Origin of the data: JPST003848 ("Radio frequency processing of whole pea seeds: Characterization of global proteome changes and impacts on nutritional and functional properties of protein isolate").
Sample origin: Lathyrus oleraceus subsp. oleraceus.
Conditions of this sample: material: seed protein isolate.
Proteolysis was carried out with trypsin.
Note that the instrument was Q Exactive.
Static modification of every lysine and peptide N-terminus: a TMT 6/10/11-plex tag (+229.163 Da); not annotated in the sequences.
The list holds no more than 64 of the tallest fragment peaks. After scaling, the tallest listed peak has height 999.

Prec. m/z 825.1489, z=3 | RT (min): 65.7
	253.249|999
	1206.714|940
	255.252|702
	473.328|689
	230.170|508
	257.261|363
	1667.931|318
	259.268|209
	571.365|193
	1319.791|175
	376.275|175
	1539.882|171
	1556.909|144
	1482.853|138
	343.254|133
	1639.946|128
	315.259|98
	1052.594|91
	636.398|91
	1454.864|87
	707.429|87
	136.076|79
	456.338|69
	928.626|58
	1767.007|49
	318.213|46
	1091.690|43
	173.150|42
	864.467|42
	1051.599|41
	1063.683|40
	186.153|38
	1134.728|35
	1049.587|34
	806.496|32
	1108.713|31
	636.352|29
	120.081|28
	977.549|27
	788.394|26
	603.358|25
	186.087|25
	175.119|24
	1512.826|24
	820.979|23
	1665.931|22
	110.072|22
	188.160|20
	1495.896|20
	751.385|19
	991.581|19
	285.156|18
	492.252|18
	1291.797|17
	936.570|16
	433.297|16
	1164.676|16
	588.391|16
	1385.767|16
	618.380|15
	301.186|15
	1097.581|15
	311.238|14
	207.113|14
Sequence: LIDKYDLYGQVAYPK
Posterior probability: 99%
Modified residues: only the fixed ones | Formula: C109[13C]12H188N21[15N]3O30 | Explained intensity: 58% | Order taken from the database: none
Peaks accounted for: y1 +K 376.275, y2 +P 473.328, y3 +Y 636.398, y4 +A 707.429, y5 +V 806.496, y7 +GQ 991.581, b1 +L 343.254, b2 +I 456.338, b3 +D 571.365, b4 +K 928.626, b5 +Y 1091.690, b6 +D 1206.714, b7 +L 1319.791, b8 +Y 1482.853, b9 +G 1539.882, b10 +Q 1667.931, b11 +V 1767.007, b14 2+ +AYP 1049.587, y3-H2O 618.380, a1 315.259, a7 1291.797, a8 1454.864, a10 1639.946, GQ internal 186.087, GQV internal 285.156, DKY internal 636.352, DKYD internal 751.385, imm(Y) 136.076, cleaved tag 230.170